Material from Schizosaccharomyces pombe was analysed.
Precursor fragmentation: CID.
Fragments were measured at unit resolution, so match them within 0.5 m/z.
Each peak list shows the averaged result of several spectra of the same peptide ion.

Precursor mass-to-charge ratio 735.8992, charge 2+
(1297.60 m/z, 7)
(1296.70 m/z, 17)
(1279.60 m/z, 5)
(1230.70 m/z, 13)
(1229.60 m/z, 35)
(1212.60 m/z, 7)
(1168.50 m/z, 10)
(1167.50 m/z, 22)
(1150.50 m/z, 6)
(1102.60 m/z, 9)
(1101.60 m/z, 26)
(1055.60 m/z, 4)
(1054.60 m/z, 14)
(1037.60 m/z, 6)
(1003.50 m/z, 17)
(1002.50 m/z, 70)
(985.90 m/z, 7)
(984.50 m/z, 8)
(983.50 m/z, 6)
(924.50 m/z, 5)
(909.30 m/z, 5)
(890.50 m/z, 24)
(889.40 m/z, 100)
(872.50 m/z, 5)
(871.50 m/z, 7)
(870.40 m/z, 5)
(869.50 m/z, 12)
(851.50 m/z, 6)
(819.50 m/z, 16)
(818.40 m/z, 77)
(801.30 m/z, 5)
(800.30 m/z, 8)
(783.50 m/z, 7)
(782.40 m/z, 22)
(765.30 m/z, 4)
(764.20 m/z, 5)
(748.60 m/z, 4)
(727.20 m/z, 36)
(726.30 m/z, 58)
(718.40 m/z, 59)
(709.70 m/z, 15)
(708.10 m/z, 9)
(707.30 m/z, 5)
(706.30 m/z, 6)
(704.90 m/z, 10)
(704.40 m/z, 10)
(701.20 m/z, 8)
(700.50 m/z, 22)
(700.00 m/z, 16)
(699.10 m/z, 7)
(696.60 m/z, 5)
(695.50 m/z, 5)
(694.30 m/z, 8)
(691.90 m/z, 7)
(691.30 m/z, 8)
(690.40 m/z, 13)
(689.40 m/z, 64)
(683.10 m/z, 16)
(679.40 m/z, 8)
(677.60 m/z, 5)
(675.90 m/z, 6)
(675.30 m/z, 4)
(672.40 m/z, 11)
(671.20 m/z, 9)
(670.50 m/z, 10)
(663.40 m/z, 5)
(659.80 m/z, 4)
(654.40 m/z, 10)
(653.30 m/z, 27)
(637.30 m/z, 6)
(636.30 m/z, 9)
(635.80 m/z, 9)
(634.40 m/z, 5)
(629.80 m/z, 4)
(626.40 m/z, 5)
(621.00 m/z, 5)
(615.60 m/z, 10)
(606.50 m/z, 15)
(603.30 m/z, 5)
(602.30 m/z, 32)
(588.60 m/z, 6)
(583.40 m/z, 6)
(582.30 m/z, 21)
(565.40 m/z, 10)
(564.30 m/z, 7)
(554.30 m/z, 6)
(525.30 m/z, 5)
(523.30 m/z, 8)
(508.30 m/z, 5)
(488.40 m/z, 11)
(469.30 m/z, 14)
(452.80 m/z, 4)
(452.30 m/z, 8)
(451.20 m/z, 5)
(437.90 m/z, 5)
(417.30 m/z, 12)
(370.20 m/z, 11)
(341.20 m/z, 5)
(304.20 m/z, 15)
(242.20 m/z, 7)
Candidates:
- IQQVLAESNALER - 99%
PTMs: none | Share of listed intensity explained: 65% | Bonds covered: 12 of 12 | Protein: Glutathione synthetase large chain (gsa1, P35669) | Taxon: Schizosaccharomyces pombe | Residues the ladder does not order: none
Fragment annotation: y8 at 889.40, y7 at 818.40, y9 at 1002.50, y6 at 689.40, y11 at 1229.60, y5 at 602.30, b6 at 653.30, y10 at 1101.60, y8 M+1 at 890.50, b7 at 782.40, b11 at 1167.50, b5 at 582.30, y9 M+1 at 1003.50, b12 at 1296.70, y7 M+1 at 819.50, y2 at 304.20, y11-H2O++ at 606.50, b4 at 469.30, b10 at 1054.60, y6 M+1 at 690.40, y11 M+1 at 1230.70, y3 at 417.30, b8 at 869.50, y4 at 488.40, b3 at 370.20, b5-NH3 at 565.40, y12-H2O++ at 670.50, b6 M+1 at 654.40, y11++ at 615.60, b11 M+1 at 1168.50, b6-NH3 at 636.30, y10 M+1 at 1102.60, y12++ at 679.40, b4-NH3 at 452.30, y9-H2O at 984.50, b12 M+1 at 1297.60, b7 M+1 at 783.50, b5-H2O at 564.30, y11-NH3 at 1212.60, b2 at 242.20, y8-H2O at 871.50, b11-NH3 at 1150.50, b5 M+1 at 583.40, b8-H2O at 851.50, b9 at 983.50, a5 at 554.30, b10-NH3 at 1037.60, b4-H2O at 451.20, b12-NH3 at 1279.60, y5 M+1 at 603.30, b8 M+1 at 870.40, b10 M+1 at 1055.60